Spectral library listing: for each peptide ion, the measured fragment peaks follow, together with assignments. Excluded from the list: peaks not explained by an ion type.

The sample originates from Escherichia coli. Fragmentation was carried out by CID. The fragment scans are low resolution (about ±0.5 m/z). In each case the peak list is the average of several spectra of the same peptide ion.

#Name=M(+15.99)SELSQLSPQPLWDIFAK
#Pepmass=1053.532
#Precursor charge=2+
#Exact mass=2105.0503
MZ=593.40; RelativeIntensity=10; id=y5
MZ=674.30; RelativeIntensity=4; id=b6-H2O
MZ=692.40; RelativeIntensity=4; id=b6
MZ=779.40; RelativeIntensity=9; id=y6
MZ=780.50; RelativeIntensity=5; id=y6 iso1
MZ=787.40; RelativeIntensity=10; id=b7-H2O
MZ=805.40; RelativeIntensity=17; id=b7
MZ=806.50; RelativeIntensity=5; id=b7 iso1
MZ=874.40; RelativeIntensity=13; id=b8-H2O or y7-H2O
MZ=892.40; RelativeIntensity=13; id=y7 or b8
MZ=989.60; RelativeIntensity=43; id=y8
MZ=990.50; RelativeIntensity=21; id=y8 iso1
MZ=1214.50; RelativeIntensity=100; id=y10 or b11
MZ=1301.60; RelativeIntensity=81; id=y11
MZ=1302.60; RelativeIntensity=58; id=y11 iso1
MZ=1414.60; RelativeIntensity=20; id=y12
MZ=1415.70; RelativeIntensity=19; id=y12 iso1
MZ=1513.60; RelativeIntensity=7; id=b13
MZ=1542.80; RelativeIntensity=5; id=y13
MZ=1543.80; RelativeIntensity=5; id=y13 iso1
MZ=1629.80; RelativeIntensity=11; id=y14
MZ=1630.80; RelativeIntensity=9; id=y14 iso1
MZ=1741.80; RelativeIntensity=5; id=b15
MZ=1888.80; RelativeIntensity=4; id=b16
END
Conf.: 0.99

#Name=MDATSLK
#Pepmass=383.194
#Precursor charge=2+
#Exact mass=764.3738
MZ=219.00; RelativeIntensity=9; id=a2
MZ=247.10; RelativeIntensity=25; id=b2
MZ=318.10; RelativeIntensity=5; id=b3
MZ=347.40; RelativeIntensity=5; id=y3
MZ=448.40; RelativeIntensity=10; id=y4
MZ=501.20; RelativeIntensity=2; id=y5-H2O
MZ=519.20; RelativeIntensity=79; id=y5
MZ=520.20; RelativeIntensity=12; id=y5 iso1
MZ=616.40; RelativeIntensity=8; id=y6-H2O
MZ=634.20; RelativeIntensity=100; id=y6
MZ=635.30; RelativeIntensity=19; id=y6 iso1
END
Conf.: 0.99

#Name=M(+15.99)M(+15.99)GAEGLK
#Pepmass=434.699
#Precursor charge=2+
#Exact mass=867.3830
MZ=147.10; RelativeIntensity=10; id=y1
MZ=295.10; RelativeIntensity=20; id=b2
MZ=317.20; RelativeIntensity=39; id=y3
MZ=361.30; RelativeIntensity=10; id=y7^2
MZ=517.40; RelativeIntensity=21; id=y5
MZ=552.10; RelativeIntensity=15; id=b5
MZ=574.30; RelativeIntensity=100; id=y6
MZ=721.40; RelativeIntensity=8; id=y7
MZ=722.30; RelativeIntensity=17; id=b7
END
Conf.: 0.99